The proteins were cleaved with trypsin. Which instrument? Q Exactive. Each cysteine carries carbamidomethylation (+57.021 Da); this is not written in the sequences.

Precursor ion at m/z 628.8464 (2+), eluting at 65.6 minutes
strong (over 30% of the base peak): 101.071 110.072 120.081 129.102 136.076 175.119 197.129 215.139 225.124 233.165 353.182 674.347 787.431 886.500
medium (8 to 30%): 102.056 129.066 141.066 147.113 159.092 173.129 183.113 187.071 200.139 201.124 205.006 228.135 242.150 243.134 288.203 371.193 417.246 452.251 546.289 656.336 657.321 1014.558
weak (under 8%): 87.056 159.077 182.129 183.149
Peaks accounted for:
| m/z | ion |
|---|---|
| 175.119 | y1 |
| 288.203 | y2 |
| 417.246 | y3 |
| 546.289 | y4 |
| 674.347 | y5 |
| 787.431 | y6 |
| 886.500 | y7 |
| 1014.558 | y8 |
| 243.134 | b2 |
| 371.193 | b3 |
| 656.336 | y5-H2O |
| 657.321 | y5-NH3 |
| 225.124 | b2-H2O |
| 353.182 | b3-H2O |
| 452.251 | b4-H2O |
| 102.056 | a1 |
| 215.139 | a2 |
| 200.139 | internal QV-CO |
| 228.135 | internal QV |
| 242.150 | internal IQ |
| 101.071 | imm. Q |
First choice: EIQVLQEELR - 0.99
PTMs: none; Chemical formula: C54H93N15O19; Precursor error: +0.8 ppm; Bonds covered: 8 of 9; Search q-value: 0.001; Order not shown by the fragments: E1-I2